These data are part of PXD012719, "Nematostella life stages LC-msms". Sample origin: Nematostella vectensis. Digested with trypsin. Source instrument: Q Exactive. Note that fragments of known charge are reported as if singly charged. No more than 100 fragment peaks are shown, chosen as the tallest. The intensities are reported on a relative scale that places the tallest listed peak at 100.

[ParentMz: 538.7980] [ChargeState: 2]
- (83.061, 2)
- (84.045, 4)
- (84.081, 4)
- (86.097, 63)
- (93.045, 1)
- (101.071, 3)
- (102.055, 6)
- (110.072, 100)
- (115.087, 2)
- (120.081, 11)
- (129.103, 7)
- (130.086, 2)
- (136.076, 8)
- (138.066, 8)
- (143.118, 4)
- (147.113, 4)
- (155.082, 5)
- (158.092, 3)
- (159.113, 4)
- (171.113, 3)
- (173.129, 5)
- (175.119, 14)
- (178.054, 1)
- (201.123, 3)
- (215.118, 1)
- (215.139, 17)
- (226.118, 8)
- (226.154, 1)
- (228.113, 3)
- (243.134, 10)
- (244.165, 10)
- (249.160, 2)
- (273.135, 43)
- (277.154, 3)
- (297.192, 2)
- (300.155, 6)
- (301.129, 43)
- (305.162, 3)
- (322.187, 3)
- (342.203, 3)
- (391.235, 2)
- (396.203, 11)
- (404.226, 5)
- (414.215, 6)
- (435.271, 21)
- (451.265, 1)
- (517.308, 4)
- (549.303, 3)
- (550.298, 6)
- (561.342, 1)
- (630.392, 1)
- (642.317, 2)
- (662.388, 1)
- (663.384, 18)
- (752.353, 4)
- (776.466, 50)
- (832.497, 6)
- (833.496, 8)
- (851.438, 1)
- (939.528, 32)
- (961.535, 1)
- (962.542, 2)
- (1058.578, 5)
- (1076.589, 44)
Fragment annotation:
* 175.119 = y(1)
* 322.187 = y(2)
* 435.271 = y(3)
* 550.298 = y(4)
* 663.384 = y(5)
* 776.466 = y(6)
* 939.528 = y(7)
* 301.129 = b(2)
* 414.215 = b(3)
* 158.092 = y(1)-17
* 305.162 = y(2)-17
* 396.203 = b(3)-18
* 273.135 = a(2)
* 1076.589 = precursor
* 249.160 = internal YI-28
* 277.154 = internal YI
* 342.203 = internal ILD
* 86.097 = immonium L/I
* 110.072 = immonium H
* 120.081 = immonium F
* 136.076 = immonium Y
Peptide: HYILDLFR - very strong, 99%
Modifications: none; Formula: C52H77N13O12; Explained intensity: 74%; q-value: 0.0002; Precursor neutral mass: 1075.581 Da